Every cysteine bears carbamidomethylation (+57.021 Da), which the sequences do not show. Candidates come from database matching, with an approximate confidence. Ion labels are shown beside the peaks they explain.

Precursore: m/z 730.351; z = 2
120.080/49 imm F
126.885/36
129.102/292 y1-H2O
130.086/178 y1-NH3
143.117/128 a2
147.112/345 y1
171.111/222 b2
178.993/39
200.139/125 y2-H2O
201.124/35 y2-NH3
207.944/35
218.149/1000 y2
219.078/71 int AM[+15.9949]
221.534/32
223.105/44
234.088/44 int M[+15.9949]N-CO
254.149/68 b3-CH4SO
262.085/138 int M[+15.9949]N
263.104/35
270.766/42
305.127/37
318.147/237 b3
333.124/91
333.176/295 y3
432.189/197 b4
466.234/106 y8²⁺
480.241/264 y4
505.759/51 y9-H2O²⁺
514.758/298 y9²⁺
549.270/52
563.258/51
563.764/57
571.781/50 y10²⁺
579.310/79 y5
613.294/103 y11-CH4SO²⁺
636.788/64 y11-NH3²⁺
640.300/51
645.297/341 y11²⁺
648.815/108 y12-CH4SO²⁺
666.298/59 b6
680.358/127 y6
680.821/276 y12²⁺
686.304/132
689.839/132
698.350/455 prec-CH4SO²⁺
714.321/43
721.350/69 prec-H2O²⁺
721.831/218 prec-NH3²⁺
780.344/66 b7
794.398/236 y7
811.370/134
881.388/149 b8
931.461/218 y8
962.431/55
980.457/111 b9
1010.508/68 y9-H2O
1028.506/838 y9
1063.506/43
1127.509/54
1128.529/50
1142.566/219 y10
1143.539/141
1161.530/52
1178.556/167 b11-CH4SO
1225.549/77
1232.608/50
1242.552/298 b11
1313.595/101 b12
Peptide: VAM[+15.9949]NPHNTVFDAK, 99%
Calculated monoisotopic mass: 1458.6925 Da | Matched intensity: 85% | Bond coverage: 12 of 12 | From protein: Heat shock protein hsp-1 (hsp-1, P09446) | Order not shown by the fragments: none

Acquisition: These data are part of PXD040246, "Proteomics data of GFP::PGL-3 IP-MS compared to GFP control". This sample is of Caenorhabditis elegans origin. Conditions of this sample: material: embryos; treatment: heat stress (26 °C); extract: GFP-Trap immunoprecipitation. Digestion protease: trypsin. Precursors were fragmented using HCD; instrument: Orbitrap Exploris 480.